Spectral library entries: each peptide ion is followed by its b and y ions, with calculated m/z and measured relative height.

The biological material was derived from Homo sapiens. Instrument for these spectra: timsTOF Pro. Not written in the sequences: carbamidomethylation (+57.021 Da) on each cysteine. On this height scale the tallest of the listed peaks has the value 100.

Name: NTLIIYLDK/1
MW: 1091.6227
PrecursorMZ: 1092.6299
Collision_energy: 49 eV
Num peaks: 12
262.1397 56 y2
329.1819 76 b3
375.2238 58 y3
442.2660 58 b4
538.2872 83 y4
555.3501 100 b5
651.3712 35 y5
718.4134 86 b6
764.4553 32 y6
831.4975 55 b7
877.5393 47 y7
946.5244 27 b8

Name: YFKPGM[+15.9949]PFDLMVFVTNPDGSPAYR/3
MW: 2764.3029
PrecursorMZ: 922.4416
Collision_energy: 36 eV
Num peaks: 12
506.2722 43 y4
539.2516 42 y10++
672.3118 51 b11++
765.3526 37 y7
795.3802 32 b13++
862.4053 37 y8
895.4382 100 b15++
952.4597 46 b16++
976.4483 19 y9
1013.4906 27 y18++
1077.4960 42 y10
1176.5643 4 y11

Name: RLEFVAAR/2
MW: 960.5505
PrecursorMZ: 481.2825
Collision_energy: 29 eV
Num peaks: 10
317.1932 65 y3
399.2350 100 b3
416.2616 75 y4
546.3035 21 b4
563.3300 77 y5
645.3719 42 b5
692.3726 47 y6
716.4090 60 b6
787.4461 72 b7
805.4567 92 y7

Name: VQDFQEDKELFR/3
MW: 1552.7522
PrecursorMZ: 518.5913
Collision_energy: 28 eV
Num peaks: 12
404.2216 59 y6++
490.2296 100 b4
532.7722 86 y8++
564.3140 88 y4
606.3064 49 y9++
663.8199 41 y10++
692.4090 67 y5
727.8492 62 y11++
807.4359 37 y6
936.4785 59 y7
1064.5371 36 y8
1211.6055 61 y9

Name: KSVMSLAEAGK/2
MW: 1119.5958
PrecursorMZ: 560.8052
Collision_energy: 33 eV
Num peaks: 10
315.2027 34 b3
446.2432 94 b4
533.2752 100 b5
588.3351 50 y6
675.3672 86 y7
806.4077 37 y8
846.4390 50 b8
905.4761 58 y9
917.4761 78 b9
992.5081 72 y10

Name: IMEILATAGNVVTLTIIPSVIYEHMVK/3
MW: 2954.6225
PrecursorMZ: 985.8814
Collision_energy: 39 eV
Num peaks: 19
245.1318 71 b2
374.1744 84 b3
487.2585 58 b4
600.3425 79 b5
601.8156 100 y10++
643.3232 63 y5
671.3796 56 b6
772.4274 58 b7
806.3865 54 y6
821.9655 47 y14++
872.4893 48 y15++
919.4706 46 y7
1018.5390 19 y8
1057.0900 92 y19++
1113.5973 48 b11
1143.1323 55 y21++
1178.6509 58 y22++
1202.6238 64 y10
1527.8451 6 b15